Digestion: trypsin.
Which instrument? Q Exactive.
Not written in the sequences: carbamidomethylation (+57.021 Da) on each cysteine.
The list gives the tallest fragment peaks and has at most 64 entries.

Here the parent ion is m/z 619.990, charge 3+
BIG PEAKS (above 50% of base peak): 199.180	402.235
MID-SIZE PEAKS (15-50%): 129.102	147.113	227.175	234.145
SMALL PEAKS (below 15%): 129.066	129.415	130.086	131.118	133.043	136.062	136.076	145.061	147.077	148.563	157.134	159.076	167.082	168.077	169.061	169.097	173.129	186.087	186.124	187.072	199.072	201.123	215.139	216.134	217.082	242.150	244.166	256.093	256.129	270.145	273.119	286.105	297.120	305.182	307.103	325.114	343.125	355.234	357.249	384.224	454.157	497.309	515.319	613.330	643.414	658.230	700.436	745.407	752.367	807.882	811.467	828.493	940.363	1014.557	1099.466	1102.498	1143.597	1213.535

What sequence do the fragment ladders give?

Charge 3+ and m/z 619.990 put the neutral mass of the precursor at 1856.948 Da.

y series from the C-terminal end, starting value H2O + H+ (19.018):
y1 147.113: +128.095 = K
y2 234.145: +87.032 = S
y3 305.182: +71.037 = A
y4 402.235: +97.053 = P
y5 515.319: +113.084 = L/I
y6 643.414: +128.095 = K
y7 700.436: +57.022 = G
y8 828.493: +128.057 = Q
y? 1014.557: +186.064 = a gap that fits W, or A + D, or E + G (order open)
y? 1143.597: +129.040 = E
From the end of the y ladder to the whole peptide (MH+): 714.36 = an open gap

Beginning at a proton (1.007), read the b ions from the N-terminus:
b2 227.175: +226.168 = a mass that would fit L/I + L/I
b3 355.234: +128.059 = Q

Across the two ladders, b 355.234 to the complement of y 1143.597: 360.13 = an open gap

What the steps support is <gap 226.168>Q<gap 360.13>E<gap 186.064>QGKLPASK; they leave the rest open. L stands for leucine or isoleucine, which have the same mass.

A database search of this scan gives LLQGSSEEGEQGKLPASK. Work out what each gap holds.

Gap 226.168 -> LL (226.168)
Gap 360.13 -> GSSE (360.128)
Gap 186.064 -> GE (186.064)
Whole peptide: calculated 1856.948 Da, measured 1856.948.

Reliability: confident
Annotated peaks:
199.18  a2
402.24  y4
129.10  y1-H2O
234.15  y2
227.18  b2
147.11  y1
700.44  y7
515.32  y5
242.15  LQ internal
1014.56  y10
1143.60  y11
199.07  SE-H2O internal
186.09  QG internal
130.09  y1-NH3
384.22  y4-H2O
169.06  EG-H2O internal
828.49  y8
305.18  y3
811.47  y8-NH3
159.08  AS internal
217.08  SE internal
216.13  y2-H2O
643.41  y6
807.88  y16-NH3²⁺
752.37  y15²⁺
187.07  EG internal
169.10  PA internal
273.12  QGS internal
355.23  b3
256.13  PAS internal
186.12  GK internal
145.06  GS internal
497.31  y5-H2O